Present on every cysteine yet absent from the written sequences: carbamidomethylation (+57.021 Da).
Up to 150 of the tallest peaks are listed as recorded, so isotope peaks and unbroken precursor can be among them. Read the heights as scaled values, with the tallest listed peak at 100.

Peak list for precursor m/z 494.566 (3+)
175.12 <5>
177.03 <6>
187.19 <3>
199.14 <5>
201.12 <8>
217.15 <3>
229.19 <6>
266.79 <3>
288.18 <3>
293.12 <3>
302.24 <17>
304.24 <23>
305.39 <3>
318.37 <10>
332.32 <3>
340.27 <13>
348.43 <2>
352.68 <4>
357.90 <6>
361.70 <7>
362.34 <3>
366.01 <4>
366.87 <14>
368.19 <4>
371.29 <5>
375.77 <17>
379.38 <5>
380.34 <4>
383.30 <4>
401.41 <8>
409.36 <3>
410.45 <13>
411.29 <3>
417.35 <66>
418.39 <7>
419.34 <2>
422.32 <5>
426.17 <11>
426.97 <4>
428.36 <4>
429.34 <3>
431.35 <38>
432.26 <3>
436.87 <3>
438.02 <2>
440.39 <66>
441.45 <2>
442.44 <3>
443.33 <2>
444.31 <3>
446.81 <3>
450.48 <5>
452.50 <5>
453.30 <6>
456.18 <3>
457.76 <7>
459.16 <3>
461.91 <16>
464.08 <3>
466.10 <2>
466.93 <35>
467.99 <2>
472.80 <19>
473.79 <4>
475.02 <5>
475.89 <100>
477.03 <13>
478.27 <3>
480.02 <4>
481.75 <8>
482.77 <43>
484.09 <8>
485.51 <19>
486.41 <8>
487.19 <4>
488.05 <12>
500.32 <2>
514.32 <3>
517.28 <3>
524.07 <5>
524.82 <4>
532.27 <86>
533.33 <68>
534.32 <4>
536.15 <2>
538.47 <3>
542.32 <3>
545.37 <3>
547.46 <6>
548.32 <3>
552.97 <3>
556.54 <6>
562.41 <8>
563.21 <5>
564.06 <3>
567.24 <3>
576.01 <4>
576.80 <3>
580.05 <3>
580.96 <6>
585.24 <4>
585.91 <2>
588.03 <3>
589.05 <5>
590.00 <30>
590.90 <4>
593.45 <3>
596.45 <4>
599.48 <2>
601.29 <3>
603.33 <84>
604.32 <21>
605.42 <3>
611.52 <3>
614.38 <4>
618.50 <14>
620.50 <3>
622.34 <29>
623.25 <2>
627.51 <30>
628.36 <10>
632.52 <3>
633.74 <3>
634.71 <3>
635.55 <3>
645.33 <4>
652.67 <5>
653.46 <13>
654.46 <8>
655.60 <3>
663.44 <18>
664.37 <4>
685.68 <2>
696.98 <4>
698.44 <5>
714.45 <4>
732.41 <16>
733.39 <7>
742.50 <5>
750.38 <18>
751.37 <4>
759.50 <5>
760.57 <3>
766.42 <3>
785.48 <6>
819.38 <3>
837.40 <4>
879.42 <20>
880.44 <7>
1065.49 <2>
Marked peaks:
| m/z | ion |
|---|---|
| 175.12 | y1+ |
| 304.24 | y2+ |
| 417.35 | y3+ |
| 532.27 | y4+ |
| 603.33 | y5+ |
| 302.24 | y5++ |
| 732.41 | y6+ |
| 410.45 | y7++ |
| 627.51 | y10++ |
| 229.19 | b2+ |
| 500.32 | b4+ |
| 663.44 | b5+ |
| 750.38 | b6+ |
| 375.77 | b6++ |
| 879.42 | b7+ |
| 440.39 | b7++ |
| 475.89 | b8++ |
| 1065.49 | b9+ |
| 590.00 | b10++ |
| 482.77 | y8-H2O++ |
| 618.50 | y10-H2O++ |
| 431.35 | b7-H2O++ |
| 466.93 | b8-H2O++ |
| 201.12 | a2+ |
| 366.87 | y6++ or b6-H2O++ |
| 418.39 | y3+ isotope |
| 604.32 | y5+ isotope |
| 664.37 | b5+ isotope |
| 751.37 | b6+ isotope |
| 880.44 | b7+ isotope |
Peptide call: DIRDYSEADLER, firm
PTMs: none | Monoisotopic mass: 1480.6794 Da | Share of listed intensity explained: 55% | Bonds covered: 9 of 11

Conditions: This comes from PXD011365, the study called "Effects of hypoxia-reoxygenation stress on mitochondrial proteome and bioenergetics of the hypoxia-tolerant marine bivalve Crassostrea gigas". The sample is from Magallana gigas. Experimental condition: material: gill mitochondria; extract: phosphoprotein-enriched mitochondrial proteins. Cleaved with trypsin. Fragment m/z values are accurate only to about 0.5.